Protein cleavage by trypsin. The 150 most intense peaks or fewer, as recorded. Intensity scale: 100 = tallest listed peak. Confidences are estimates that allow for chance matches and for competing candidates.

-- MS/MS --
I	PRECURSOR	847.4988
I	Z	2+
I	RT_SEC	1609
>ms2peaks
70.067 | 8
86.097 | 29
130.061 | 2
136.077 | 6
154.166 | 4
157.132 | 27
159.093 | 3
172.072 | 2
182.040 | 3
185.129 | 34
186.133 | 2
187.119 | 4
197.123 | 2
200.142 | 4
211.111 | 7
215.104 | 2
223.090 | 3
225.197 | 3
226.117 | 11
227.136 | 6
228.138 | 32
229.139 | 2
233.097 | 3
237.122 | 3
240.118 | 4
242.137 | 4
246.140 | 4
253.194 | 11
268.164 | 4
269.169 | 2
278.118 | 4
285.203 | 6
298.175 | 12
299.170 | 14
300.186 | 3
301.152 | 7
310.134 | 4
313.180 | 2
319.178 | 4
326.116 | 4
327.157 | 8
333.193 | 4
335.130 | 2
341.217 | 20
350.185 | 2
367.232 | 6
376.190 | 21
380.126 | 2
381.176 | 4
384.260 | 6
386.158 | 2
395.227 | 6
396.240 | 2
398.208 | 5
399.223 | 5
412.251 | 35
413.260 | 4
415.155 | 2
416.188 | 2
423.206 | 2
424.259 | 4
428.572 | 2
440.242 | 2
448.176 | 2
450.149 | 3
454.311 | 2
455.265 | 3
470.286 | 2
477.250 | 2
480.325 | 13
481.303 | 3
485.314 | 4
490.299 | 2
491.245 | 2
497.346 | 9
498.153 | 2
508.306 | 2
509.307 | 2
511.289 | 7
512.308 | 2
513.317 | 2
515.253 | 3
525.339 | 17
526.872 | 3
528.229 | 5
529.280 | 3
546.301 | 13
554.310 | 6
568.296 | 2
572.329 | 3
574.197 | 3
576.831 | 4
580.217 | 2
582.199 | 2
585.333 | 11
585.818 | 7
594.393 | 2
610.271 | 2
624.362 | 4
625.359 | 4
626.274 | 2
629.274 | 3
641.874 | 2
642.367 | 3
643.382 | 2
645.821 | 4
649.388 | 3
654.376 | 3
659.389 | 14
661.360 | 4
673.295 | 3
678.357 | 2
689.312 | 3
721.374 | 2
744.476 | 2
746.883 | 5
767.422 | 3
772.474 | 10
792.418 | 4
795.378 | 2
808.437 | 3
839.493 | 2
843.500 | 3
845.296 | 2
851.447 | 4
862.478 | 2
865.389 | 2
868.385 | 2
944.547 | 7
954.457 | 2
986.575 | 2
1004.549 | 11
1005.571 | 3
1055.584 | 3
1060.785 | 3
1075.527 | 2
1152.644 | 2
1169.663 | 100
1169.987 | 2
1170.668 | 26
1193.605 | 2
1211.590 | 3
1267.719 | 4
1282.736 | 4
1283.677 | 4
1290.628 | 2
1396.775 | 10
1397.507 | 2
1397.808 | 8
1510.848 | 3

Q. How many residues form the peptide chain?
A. Length: 17 residues.

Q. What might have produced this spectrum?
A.
- AIINLPQTAILAVGSGR 0.99

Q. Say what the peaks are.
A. [(70.067, "Imm-P"), (86.097, "Imm-L/I"), (157.132, "a2"), (185.129, "b2"), (186.133, "b2 13C"), (200.142, "internal IN-CO"), (226.117, "internal PQ"), (228.138, "internal IN"), (229.139, "internal IN 13C"), (301.152, "y3-H2O"), (319.178, "y3"), (341.217, "internal IIN"), (376.190, "y4"), (384.260, "a4"), (395.227, "b4-NH3"), (398.208, "internal PQTA"), (412.251, "b4"), (413.260, "y9-H2O++"), (497.346, "a5"), (508.306, "b5-NH3"), (511.289, "internal PQTAI"), (525.339, "b5"), (529.280, "y6-NH3"), (546.301, "y6"), (576.831, "y12-NH3++"), (585.333, "y12++"), (624.362, "internal PQTAIL"), (641.874, "y13++"), (642.367, "y7-NH3"), (643.382, "y7-NH3 13C"), (659.389, "y7"), (772.474, "y8"), (843.500, "y9"), (944.547, "y10"), (1055.584, "y11-NH3"), (1152.644, "y12-NH3"), (1169.663, "y12"), (1170.668, "y12 13C"), (1282.736, "y13"), (1396.775, "y14")]

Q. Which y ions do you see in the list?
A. y3, y4, y6, y7, y8, y9, y10, y12, y13 and y14.